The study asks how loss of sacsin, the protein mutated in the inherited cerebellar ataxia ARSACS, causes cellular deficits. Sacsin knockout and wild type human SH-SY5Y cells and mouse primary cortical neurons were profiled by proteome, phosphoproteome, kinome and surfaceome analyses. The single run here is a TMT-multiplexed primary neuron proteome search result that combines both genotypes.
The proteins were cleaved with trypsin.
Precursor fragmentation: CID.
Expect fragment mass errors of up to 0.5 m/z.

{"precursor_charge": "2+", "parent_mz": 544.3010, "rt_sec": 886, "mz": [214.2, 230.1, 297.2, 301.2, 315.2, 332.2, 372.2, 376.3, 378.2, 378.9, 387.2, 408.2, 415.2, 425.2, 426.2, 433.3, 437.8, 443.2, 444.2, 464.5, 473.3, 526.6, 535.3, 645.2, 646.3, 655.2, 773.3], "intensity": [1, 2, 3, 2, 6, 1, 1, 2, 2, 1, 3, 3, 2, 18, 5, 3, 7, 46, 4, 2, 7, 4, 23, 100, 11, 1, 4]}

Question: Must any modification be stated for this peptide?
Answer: Modified: yes (a TMT 6/10/11-plex tag on K9).

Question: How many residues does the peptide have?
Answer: It has 9 residues.

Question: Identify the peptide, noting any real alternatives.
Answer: AAATQPDGK[TMT6plex], 0.99

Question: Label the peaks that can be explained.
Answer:
645.2	y4
443.2	b5
535.3	parent-18^2
425.2	b5-18
646.3	y4+i
437.8	y6^2
473.3	y7^2
315.2	b4
444.2	b5+i
773.3	y5
387.2	y5^2
433.3	y2
297.2	b4-18
376.3	y1

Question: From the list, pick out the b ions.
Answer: b4 and b5.

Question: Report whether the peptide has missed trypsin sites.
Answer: None present.

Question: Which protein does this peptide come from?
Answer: Staphylococcal nuclease domain-containing protein 1 (Snd1, Q78PY7), residues 63 to 71.